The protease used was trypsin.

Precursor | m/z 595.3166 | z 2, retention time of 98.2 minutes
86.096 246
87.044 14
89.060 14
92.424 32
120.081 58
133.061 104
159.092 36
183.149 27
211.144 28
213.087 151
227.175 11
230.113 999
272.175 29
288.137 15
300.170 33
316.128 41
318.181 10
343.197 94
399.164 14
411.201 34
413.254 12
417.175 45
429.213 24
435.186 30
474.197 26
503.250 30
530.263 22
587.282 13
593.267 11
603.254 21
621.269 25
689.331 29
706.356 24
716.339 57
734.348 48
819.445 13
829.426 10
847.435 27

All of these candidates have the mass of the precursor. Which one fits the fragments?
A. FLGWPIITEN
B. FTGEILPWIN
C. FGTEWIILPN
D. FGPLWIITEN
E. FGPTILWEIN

It is C, FGTEWIILPN. Match counts for b and y ions: 2 for A, 2 for B, 7 for C, 1 for D and 1 for E.

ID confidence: 0.99
Peaks accounted for:
mz,ion
86.10,imm. L/I
120.08,imm. F
133.06,y1
159.09,imm. W
183.15,int. LP-CO
211.14,int. LP
213.09,y2-NH3
227.18,int. II
230.11,y2
272.18,int. WI-CO
288.14,b3-H2O
300.17,int. WI
316.13,int. EW
343.20,y3
411.20,int. EWI-H2O
413.25,int. WII
417.18,b4-H2O
429.21,int. EWI
435.19,b4
474.20,int. GTEW
530.26,int. TEWI
593.27,a5
603.25,b5-H2O
621.27,b5
706.36,a6
716.34,b6-H2O
734.35,b6
819.45,a7
829.43,b7-H2O
847.44,b7